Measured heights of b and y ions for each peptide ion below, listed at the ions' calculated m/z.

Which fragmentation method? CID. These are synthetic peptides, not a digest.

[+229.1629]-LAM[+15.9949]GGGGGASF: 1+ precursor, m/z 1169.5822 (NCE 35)
<peaks>
pico 343.254 intens. 8 <b(1)>
pico 414.291 intens. 25 <b(2)>
pico 495.220 intens. 1 <y(6)>
pico 552.241 intens. 1 <y(7)>
pico 561.327 intens. 23 <b(3)>
pico 609.263 intens. 6 <y(8)>
pico 618.348 intens. 10 <b(4)>
pico 675.370 intens. 14 <b(5)>
pico 732.391 intens. 18 <b(6)>
pico 756.298 intens. 8 <y(9)>
pico 789.413 intens. 23 <b(7)>
pico 827.335 intens. 19 <y(10)>
pico 846.434 intens. 31 <b(8)>
pico 917.471 intens. 100 <b(9)>
pico 1004.503 intens. 86 <b(10)>
</peaks>

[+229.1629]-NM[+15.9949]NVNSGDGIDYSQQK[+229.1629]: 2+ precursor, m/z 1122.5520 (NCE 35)
<peaks>
pico 376.276 intens. 5 <y(1)>
pico 504.334 intens. 5 <y(2)>
pico 704.360 intens. 5 <b(4)>
pico 719.425 intens. 10 <y(4)>
pico 818.403 intens. 5 <b(5)>
pico 882.488 intens. 67 <y(5)>
pico 997.515 intens. 19 <y(6)>
pico 1077.483 intens. 48 <b(8)>
pico 1167.621 intens. 100 <y(8)>
pico 1247.589 intens. 5 <b(10)>
pico 1282.648 intens. 5 <y(9)>
pico 1339.669 intens. 10 <y(10)>
pico 1362.616 intens. 24 <b(11)>
pico 1426.701 intens. 10 <y(11)>
pico 1540.744 intens. 10 <y(12)>
</peaks>

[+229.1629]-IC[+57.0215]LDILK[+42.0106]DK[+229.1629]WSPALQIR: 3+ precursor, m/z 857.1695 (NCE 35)
<peaks>
pico 288.203 intens. 1 <y(2)>
pico 343.254 intens. 6 <b(1)>
pico 416.262 intens. 2 <y(3)>
pico 503.285 intens. 5 <b(2)>
pico 529.346 intens. 2 <y(4)>
pico 600.383 intens. 2 <y(5)>
pico 616.369 intens. 4 <b(3)>
pico 664.406 intens. 100 <y(9)++>
pico 697.436 intens. 19 <y(6)>
pico 721.919 intens. 7 <y(10)++>
pico 731.396 intens. 37 <b(4)>
pico 784.468 intens. 16 <y(7)>
pico 800.481 intens. 20 <b(9)++>
pico 806.972 intens. 15 <y(11)++>
pico 844.480 intens. 7 <b(5)>
pico 863.514 intens. 2 <y(12)++>
pico 893.521 intens. 12 <b(10)++>
pico 920.056 intens. 48 <y(13)++>
pico 937.036 intens. 12 <b(11)++>
pico 957.564 intens. 9 <b(6)>
pico 970.547 intens. 14 <y(8)>
pico 977.570 intens. 8 <y(14)++>
pico 985.563 intens. 2 <b(12)++>
pico 1021.081 intens. 10 <b(13)++>
pico 1034.112 intens. 6 <y(15)++>
pico 1077.624 intens. 8 <b(14)++>
pico 1114.127 intens. 27 <y(16)++>
pico 1127.670 intens. 7 <b(7)>
pico 1141.653 intens. 14 <b(15)++>
pico 1198.195 intens. 11 <b(16)++>
pico 1242.697 intens. 32 <b(8)>
pico 1327.805 intens. 4 <y(9)>
pico 1442.832 intens. 3 <y(10)>
pico 1612.937 intens. 1 <y(11)>
</peaks>

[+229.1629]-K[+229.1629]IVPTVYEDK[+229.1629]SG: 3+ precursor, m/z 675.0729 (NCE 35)
<peaks>
pico 294.218 intens. 27 <b(1)++>
pico 350.760 intens. 59 <b(2)++>
pico 400.294 intens. 100 <b(3)++>
pico 448.820 intens. 3 <b(4)++>
pico 464.235 intens. 2 <y(6)++>
pico 499.344 intens. 48 <b(5)++>
pico 513.769 intens. 1 <y(7)++>
pico 520.329 intens. 41 <y(3)>
pico 548.878 intens. 57 <b(6)++>
pico 564.293 intens. 1 <y(8)++>
pico 587.428 intens. 12 <b(1)>
pico 612.819 intens. 14 <y(9)++>
pico 630.410 intens. 30 <b(7)++>
pico 635.356 intens. 25 <y(4)>
pico 662.353 intens. 2 <y(10)++>
pico 694.931 intens. 23 <b(8)++>
pico 700.512 intens. 11 <b(2)>
pico 752.445 intens. 54 <b(9)++>
pico 764.399 intens. 30 <y(5)>
pico 799.581 intens. 36 <b(3)>
pico 896.633 intens. 2 <b(4)>
pico 927.462 intens. 49 <y(6)>
pico 931.074 intens. 1 <b(10)++>
pico 997.681 intens. 5 <b(5)>
pico 1026.531 intens. 10 <y(7)>
pico 1096.749 intens. 7 <b(6)>
pico 1127.578 intens. 5 <y(8)>
pico 1224.631 intens. 57 <y(9)>
pico 1259.813 intens. 1 <b(7)>
pico 1323.699 intens. 3 <y(10)>
pico 1436.783 intens. 1 <y(11)>
</peaks>